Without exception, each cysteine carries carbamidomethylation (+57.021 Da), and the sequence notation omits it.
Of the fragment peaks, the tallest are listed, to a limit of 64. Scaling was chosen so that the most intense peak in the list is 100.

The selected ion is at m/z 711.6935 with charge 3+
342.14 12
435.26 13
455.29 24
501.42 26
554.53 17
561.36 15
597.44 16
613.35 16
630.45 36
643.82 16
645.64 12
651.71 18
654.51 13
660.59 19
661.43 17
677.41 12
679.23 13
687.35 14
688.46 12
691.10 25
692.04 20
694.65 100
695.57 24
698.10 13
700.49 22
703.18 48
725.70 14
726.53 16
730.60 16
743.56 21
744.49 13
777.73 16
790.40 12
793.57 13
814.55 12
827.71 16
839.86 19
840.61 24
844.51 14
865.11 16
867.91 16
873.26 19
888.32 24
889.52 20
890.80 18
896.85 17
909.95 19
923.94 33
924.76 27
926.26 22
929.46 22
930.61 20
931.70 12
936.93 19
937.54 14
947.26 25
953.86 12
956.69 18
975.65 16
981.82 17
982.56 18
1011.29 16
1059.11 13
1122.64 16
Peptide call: VNQIGTLTETFDAIEM[+15.9949]AQK[+8.0142]
Estimated probability: 99%
Lower-ranked matches: none
Mods: oxidation on M16 and a heavy SILAC label on K19; Elemental formula: C85[13C]6H149N21[15N]2O33S; Calculated mass: 2132.0551 Da; Error: +1.7 ppm; Matched intensity: 23%; Bond coverage: 12 of 18; Protein: Enolase (eno, A6QF85); Location: 344-362; Neutral mass: 2132.059 Da; Order not shown by the fragments: V1-Q3, G5-L7, T10-F11, Q18-K19
Annotated peaks: 455.29 [b4] | 501.42 [y4] | 613.35 [b6 or y5-NH3] | 630.45 [y5] | 660.59 [b12^2+] | 726.53 [b7] | 743.56 [y6] | 814.55 [y7] | 827.71 [b8] | 890.80 [b16^2+] | 896.85 [y16^2+] | 926.26 [b17^2+] | 929.46 [y8] | 956.69 [b9]

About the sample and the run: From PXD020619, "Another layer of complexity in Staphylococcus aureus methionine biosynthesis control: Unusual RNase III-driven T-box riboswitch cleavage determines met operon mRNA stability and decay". In terms of species, the sample is from Staphylococcus aureus subsp. aureus str. Newman. Proteins were subjected to digestion with trypsin. Fragmented using CID. Fragments were measured at unit resolution, so match them within 0.5 m/z.